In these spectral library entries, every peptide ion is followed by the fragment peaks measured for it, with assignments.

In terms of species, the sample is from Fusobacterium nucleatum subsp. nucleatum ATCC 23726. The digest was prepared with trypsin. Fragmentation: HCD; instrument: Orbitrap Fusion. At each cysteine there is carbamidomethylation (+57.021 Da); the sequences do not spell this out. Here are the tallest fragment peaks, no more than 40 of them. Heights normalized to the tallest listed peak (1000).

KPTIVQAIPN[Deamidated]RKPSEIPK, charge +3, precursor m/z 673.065
173.092(145)
199.108(87)
201.087(173)
209.140(642)
218.150(115)
226.155(365) (b2)
228.135(99)
237.135(483)
244.166(1000) (y2)
294.182(100) (PTI-18 internal)
299.172(102) (VQA internal)
312.192(115) (PTI internal)
327.131(108)
366.193(162)
412.257(89) (IVQA internal)
490.251(101)
539.357(86) (b5)
547.274(109)
583.833(112) (y10^2)
610.358(109) (b11^2)
665.375(101)
738.453(199) (b7)
810.413(141)
830.976(114) (b15^2)
851.536(96) (b8)
864.380(138)
873.519(119)
887.518(102) (b16^2)
895.503(96)
896.518(102) (y16^2)
923.498(364)
945.050(109) (y17^2)
954.577(85) (y8)
963.450(142)
979.494(180)
1069.602(88) (y9)
1110.517(445)
1166.656(459) (y10)
1209.585(111)
1334.746(87)
Reliability: almost certain, 98%

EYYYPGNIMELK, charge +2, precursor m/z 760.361
129.102(239) (y1-18)
130.086(129) (y1-17)
136.076(1000) (imm(Y))
147.113(240) (y1)
157.134(104)
173.129(106)
173.454(164)
185.129(127)
185.165(82)
200.140(123)
201.124(89)
203.118(124)
229.119(82)
235.108(137)
247.108(146)
260.197(122) (y2)
265.119(521) (a2)
269.125(169) (PGN internal)
270.182(240)
275.103(94) (b2-18)
293.114(348) (b2)
294.182(130)
299.139(100)
354.214(130)
382.210(144) (PGNI internal)
422.241(98)
513.280(79)
520.281(98) (y4)
642.294(124) (PGNIME internal)
804.433(78) (y7)
816.438(97)
901.484(391) (y8)
920.451(178)
1024.499(106)
1051.489(87)
1052.493(91)
1116.582(201)
1136.583(85)
1201.672(166)
1229.667(82)
Reliability: almost certain, 99%

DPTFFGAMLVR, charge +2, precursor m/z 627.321
120.081(354) (imm(F))
129.102(108)
147.113(81)
169.134(259)
171.113(65) (PT-28 internal)
173.452(108)
175.119(254) (y1)
185.092(281) (a2)
187.145(62)
195.077(103) (b2-18)
197.129(240)
199.108(58) (PT internal)
201.124(62)
213.088(194) (b2)
221.129(155) (TF-28 internal)
228.135(80)
229.119(64)
249.124(73) (TF internal)
254.151(97)
260.107(61) (GAM internal)
267.150(56)
276.135(56) (FGA internal)
278.115(99)
294.146(77)
296.125(496) (b3-18)
311.172(58)
314.136(288) (b3)
333.178(57)
373.191(62) (GAML internal)
443.194(58) (b4-18)
448.205(114)
518.313(78) (y4)
585.264(149)
589.351(77) (y5)
646.373(706) (y6)
771.365(70)
793.441(1000) (y7)
919.435(54)
940.509(530) (y8)
1041.557(280) (y9)
Reliability: almost certain, 99%